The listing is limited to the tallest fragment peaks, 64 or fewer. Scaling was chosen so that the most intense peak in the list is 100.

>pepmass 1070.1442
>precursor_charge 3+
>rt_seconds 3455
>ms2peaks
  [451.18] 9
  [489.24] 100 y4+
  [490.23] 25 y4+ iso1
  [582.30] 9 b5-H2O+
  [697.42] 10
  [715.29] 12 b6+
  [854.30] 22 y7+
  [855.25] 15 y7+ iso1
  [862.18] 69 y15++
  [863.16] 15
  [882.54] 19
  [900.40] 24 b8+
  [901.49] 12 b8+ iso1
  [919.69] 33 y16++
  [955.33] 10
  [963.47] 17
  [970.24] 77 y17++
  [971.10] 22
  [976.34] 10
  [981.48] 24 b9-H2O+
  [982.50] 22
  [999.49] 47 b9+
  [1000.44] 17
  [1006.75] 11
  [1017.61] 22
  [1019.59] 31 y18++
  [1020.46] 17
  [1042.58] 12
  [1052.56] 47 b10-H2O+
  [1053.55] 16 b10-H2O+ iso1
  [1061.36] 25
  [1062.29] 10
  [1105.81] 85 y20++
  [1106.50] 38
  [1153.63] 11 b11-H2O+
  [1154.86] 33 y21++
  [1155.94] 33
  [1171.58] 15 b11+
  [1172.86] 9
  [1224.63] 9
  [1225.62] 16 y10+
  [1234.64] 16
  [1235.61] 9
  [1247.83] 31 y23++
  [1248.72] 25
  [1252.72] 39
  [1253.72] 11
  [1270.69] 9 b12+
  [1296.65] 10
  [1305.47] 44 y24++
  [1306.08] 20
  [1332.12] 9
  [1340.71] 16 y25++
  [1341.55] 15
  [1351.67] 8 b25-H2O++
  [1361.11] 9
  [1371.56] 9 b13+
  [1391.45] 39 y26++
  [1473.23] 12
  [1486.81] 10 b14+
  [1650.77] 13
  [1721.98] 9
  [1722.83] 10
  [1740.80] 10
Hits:
- YTYTADGQVATVTDPTGEIAHYSYDPC(cam)GR	0.99
Mods: carbamidomethylation on C27
Molecular formula: C139H202N36O50S
Calculated mass: 3207.4091 Da
Error: +0.5 ppm
Intensity explained: 62%
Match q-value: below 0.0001
Observed mass: 3207.411 Da

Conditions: Biological source: Cutibacterium granulosum DSM 20700. Cleavage enzyme: trypsin. Note that the data were acquired on Orbitrap Fusion Lumos with CID fragmentation. MS2 resolution: low (0.5 m/z tolerance).